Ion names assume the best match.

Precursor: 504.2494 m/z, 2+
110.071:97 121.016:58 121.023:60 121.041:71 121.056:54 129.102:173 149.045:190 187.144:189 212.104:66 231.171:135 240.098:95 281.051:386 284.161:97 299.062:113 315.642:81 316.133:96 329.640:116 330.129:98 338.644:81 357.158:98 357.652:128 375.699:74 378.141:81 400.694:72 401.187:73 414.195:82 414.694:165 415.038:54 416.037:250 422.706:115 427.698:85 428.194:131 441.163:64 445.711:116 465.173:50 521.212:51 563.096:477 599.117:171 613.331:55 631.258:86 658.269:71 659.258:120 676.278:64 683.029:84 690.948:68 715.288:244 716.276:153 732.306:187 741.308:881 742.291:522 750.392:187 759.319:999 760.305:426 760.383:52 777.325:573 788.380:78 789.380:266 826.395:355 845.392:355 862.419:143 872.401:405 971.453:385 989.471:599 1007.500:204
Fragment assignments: y(2)+ +IV at 231.171, y(6)+ at 613.331, y(7)+ +H at 750.392, y(7)++ at 375.699, b(6)+ at 676.278, b(6)++ at 338.644, b(7)+ +T at 777.325, b(8)++ +I at 445.711, b(2)-H2O+ at 240.098, b(3)-NH3+ at 378.141, b(4)-NH3+ at 465.173, b(5)-H2O+ at 521.212, b(6)-H2O+ at 658.269, b(6)-NH3+ at 659.258, b(6)-H2O++ at 329.640, b(6)-NH3++ at 330.129, b(7)-H2O+ at 759.319, b(7)-NH3+ at 760.305, b(8)-H2O+ at 872.401, immonium H at 110.071
Suggested sequence: QEHSGHTIV, probability 99%
Mods: none | Formula: C42H66N14O15 | Error: +1.0 ppm | Share of listed intensity explained: 32% | From protein: Tripartite motif-containing protein 16 (TRIM16, O95361) | Measured neutral mass: 1006.484 Da

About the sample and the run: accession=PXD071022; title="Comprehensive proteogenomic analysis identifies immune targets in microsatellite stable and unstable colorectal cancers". The biological source of the sample is Homo sapiens. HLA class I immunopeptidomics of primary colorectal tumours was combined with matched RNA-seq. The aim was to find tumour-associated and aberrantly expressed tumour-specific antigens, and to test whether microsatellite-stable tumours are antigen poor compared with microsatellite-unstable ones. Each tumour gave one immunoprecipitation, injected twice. Conditions of this sample: material: primary tumor tissue (large intestine); clinical group: mucinous adenocarcinoma; extract: HLA class I peptides (W6/32 immunoprecipitation). Digestion: none; peptides measured without protease treatment. MS used: Orbitrap Ascend.